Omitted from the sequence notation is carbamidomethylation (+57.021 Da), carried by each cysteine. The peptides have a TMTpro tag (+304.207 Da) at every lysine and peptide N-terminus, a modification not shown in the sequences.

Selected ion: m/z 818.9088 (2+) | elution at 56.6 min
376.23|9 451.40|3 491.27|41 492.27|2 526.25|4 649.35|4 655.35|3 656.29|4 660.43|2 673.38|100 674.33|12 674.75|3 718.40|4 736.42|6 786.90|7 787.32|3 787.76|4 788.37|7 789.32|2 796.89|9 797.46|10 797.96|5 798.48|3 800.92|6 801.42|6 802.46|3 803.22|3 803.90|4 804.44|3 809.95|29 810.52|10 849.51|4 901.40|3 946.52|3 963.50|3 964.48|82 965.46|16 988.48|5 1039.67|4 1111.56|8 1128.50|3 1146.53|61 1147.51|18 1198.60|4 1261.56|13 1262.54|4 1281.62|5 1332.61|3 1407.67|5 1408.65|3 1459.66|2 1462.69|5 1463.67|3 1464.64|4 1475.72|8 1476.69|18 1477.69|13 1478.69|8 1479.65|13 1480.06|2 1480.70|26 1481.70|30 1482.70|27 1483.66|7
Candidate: ADGTSLDFSTYR
Reliability: secure, 99%
Precursor error: -2.1 ppm | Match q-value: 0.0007 | Protein's organism: Homo sapiens | Observed mass: 1635.803 Da | Order not shown by the fragments: G3-T4, T10-Y11
Fragment assignments: y4 = 526.25, y5 = 673.38, y6 = 788.37, y7 = 901.40, y7²⁺ = 451.40, y8 = 988.48, y10 = 1146.53, y11 = 1261.56, b1 = 376.23, b2 = 491.27, b4 = 649.35, b5 = 736.42, b6 = 849.51, b7 = 964.48, b8 = 1111.56, b9 = 1198.60, b11 = 1462.69, y5-H2O = 655.35, y5-NH3 = 656.29, y10-H2O = 1128.50, b5-H2O = 718.40, b7-H2O = 946.52, b10-H2O = 1281.62, parent-H2O²⁺ = 809.95, b2 iso1 = 492.27, y5 iso1 = 674.33, y6 iso1 = 789.32, b7 iso1 = 965.46, y10 iso1 = 1147.51, y11 iso1 = 1262.54, b11 iso1 = 1463.67

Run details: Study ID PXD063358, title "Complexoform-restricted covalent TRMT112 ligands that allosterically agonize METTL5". The sample was prepared from Homo sapiens. Experimental condition: strain: Ramos; material: cells; extract: streptavidin enrichment of probe-labelled proteins (protein-directed ABPP); method: TMT multiplex, MS3, Orbitrap; multiplexed conditions: DMSO or competitors FWG-1A, FWG-1B, FWG-2A, FWG-2B (50 µM, 3 h) followed by alkyne probes FWG-3A, FWG-3B, FWG-4A, FWG-4B (10 µM, 1 h); fraction: 06. Proteins were cut into peptides with trypsin. Ion dissociation was performed by CID. Fragment m/z values are accurate only to about 0.5.